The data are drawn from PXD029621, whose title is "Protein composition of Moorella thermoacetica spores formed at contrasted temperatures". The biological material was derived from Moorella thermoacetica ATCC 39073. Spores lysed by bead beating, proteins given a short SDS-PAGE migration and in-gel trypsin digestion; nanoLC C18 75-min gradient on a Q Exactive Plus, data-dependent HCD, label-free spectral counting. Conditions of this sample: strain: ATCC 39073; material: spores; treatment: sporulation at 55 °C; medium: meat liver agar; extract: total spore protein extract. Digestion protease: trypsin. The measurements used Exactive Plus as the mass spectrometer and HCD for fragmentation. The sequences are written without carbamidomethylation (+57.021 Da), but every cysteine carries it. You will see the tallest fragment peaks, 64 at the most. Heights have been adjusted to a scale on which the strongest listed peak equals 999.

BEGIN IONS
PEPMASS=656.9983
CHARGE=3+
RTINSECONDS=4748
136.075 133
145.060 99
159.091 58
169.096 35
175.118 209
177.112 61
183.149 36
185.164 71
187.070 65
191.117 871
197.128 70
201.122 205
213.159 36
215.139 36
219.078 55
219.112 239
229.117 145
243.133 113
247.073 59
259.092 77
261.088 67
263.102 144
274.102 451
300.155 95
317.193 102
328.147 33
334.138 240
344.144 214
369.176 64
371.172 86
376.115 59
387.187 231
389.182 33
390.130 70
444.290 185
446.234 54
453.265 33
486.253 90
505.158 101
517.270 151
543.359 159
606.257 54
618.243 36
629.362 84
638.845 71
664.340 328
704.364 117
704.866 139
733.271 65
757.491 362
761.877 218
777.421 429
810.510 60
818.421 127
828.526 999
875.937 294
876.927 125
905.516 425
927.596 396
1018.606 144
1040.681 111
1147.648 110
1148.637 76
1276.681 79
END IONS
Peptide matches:
  AFDLDMEEIKLFAEAAR, 99%
Elemental formula: C88H137N21O28S | Mass error: +3.5 ppm | Intensity explained: 56% | Backbone bonds with an ion: 14 of 16
What each peak is:
175.118	y1
191.117	a2
201.122	DL-CO internal
215.139	EI-CO internal
219.078	DM-CO internal
219.112	b2
229.117	DL internal
243.133	EI internal
247.073	DM internal
259.092	EE internal
261.088	ME internal
263.102	FD internal
317.193	y3
334.138	b3
344.144	DLD internal
376.115	DME internal
390.130	MEE internal
446.234	y4
453.265	y8++
505.158	DMEE internal
517.270	y5
638.845	y11++
664.340	y6
704.364	y12++
704.866	y12++ isotope
761.877	y13++
777.421	y7
818.421	y14++
875.937	y15++
905.516	y8
1018.606	y9
1147.648	y10
1276.681	y11
Likely co-fragmented peptide: SGELVATLVGLVR [z=2] - b2 145.060, b3 274.102, b4 387.187, y4 444.290, b5 486.253, y5 543.359, y7 757.491, y8 828.526, y9 927.596, y10 1040.681